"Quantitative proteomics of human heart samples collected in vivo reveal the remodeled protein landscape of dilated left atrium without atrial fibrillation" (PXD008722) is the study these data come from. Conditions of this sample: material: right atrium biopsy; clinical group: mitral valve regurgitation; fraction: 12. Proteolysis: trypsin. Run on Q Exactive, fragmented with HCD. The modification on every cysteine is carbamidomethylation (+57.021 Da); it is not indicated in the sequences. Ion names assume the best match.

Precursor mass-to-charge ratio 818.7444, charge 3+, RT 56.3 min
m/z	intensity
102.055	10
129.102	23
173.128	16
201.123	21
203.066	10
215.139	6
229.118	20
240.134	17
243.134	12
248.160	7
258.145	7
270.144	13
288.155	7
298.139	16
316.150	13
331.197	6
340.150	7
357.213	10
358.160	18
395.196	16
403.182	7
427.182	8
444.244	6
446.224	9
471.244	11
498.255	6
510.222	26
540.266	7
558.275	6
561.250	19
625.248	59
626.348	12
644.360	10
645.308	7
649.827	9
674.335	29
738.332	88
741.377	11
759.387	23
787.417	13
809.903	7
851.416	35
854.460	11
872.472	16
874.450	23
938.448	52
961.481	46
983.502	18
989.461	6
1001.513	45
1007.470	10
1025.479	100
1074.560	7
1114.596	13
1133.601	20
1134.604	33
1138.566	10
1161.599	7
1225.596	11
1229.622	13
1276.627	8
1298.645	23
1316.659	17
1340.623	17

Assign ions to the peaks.
  102.055 a1+
  129.102 y1-H2O+
  173.128 internal SI-CO
  201.123 internal SI
  203.066 internal DS
  215.139 internal LE-CO
  229.118 internal ID
  240.134 b2-H2O+
  243.134 internal LE
  248.160 y2+
  258.145 b2+
  270.144 internal SSI-H2O
  288.155 internal SSI
  298.139 internal SID-H2O
  316.150 internal SID
  331.197 y3-CH4SO+
  340.150 internal DLE-H2O
  357.213 b3+
  358.160 internal DLE
  395.196 y3+
  403.182 internal SSID
  444.244 b4+
  446.224 y4-CH4SO+
  471.244 internal IDLE
  510.222 y4+
  561.250 y5-CH4SO+
  625.248 y5+
  626.348 b6-H2O+
  644.360 b6+
  649.827 b12-H2O++
  674.335 y6-CH4SO+
  738.332 y6+
  741.377 b7-H2O+
  759.387 b7+
  787.417 y7-CH4SO+
  851.416 y7+
  854.460 b8-H2O+
  872.472 b8+
  874.450 y8-CH4SO+
  938.448 y8+
  961.481 y9-CH4SO+
  983.502 b9-H2O+
  1001.513 b9+
  1007.470 y9-H2O+
  1025.479 y9+
  1074.560 y10-CH4SO+
  1114.596 b10+
  1138.566 y10+
  1161.599 y11-CH4SO+
  1225.596 y11+
  1229.622 b11+
  1276.627 y12-CH4SO+
  1298.645 b12-H2O+
  1316.659 b12+
  1340.623 y12+

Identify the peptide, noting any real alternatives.
EKVSSIDLEIDSLSSLLDDM[Oxidation]TK
How sure: confident, 99%
Close rivals: nothing close